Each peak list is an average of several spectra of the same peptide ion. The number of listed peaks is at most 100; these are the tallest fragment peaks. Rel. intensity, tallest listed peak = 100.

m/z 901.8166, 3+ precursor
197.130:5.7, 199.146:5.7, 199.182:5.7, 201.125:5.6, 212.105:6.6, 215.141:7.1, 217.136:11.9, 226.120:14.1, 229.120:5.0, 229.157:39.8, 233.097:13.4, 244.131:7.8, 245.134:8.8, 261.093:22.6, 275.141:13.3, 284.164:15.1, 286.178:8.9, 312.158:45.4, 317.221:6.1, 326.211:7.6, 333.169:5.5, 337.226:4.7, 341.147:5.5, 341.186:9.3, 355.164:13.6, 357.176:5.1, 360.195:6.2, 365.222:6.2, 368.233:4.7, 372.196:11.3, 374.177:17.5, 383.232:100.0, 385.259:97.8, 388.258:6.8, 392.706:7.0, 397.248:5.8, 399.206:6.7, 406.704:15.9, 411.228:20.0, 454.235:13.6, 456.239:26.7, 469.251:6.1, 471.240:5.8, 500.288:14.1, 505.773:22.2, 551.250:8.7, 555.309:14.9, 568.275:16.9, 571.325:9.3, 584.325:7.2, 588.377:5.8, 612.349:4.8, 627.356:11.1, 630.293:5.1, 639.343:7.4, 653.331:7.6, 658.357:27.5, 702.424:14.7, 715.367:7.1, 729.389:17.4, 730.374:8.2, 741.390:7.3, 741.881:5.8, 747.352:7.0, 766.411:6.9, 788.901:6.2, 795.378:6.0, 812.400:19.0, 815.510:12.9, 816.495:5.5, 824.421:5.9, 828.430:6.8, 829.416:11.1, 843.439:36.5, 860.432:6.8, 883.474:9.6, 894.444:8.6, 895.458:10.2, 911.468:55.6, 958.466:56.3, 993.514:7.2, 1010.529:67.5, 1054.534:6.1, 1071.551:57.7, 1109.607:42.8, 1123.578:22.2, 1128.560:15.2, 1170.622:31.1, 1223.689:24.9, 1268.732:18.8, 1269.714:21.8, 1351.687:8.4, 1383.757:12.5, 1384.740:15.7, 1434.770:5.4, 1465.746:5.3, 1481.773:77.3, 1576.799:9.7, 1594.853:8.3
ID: PAIGDNPFVVVLPDVVIDNASADPLR
Estimated probability: 99%
Mods: none
Cleavages seen: 17 of 25
Interpreted peaks: 385.259 y_3 | 1481.773 y_14 | 1010.529 b_10 | 1071.551 y_10 | 958.466 y_9 | 911.468 b_9 | 312.158 int PDV | 1109.607 b_11 | 843.439 y_8 | 1170.622 y_11 | 658.357 y_6 | 411.228 int PDVV | 812.400 b_8 | 729.389 y_7 | 568.275 b_6 | 500.288 y_4 | 454.235 b_5 | 217.136 int PF-CO | 883.474 a_9 | 571.325 y_5 | 245.134 int PF | 551.250 b_6-NH3 | 894.444 b_9-NH3 | 1594.853 y_15 | 639.343 int PDVVID | 741.390 y_14 2+ | 993.514 b_10-NH3 | 212.105 int NP | 1054.534 y_10-NH3 | 795.378 b_8-NH3 | 741.881 y_14 2+ isotope | 199.146 int VV | 201.125 int ID-CO | 1434.770 b_14 | 357.176 int AIGD | 229.120 int ID | 368.233 y_3-NH3

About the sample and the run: Source species: Escherichia coli. Fragmentation was done with HCD.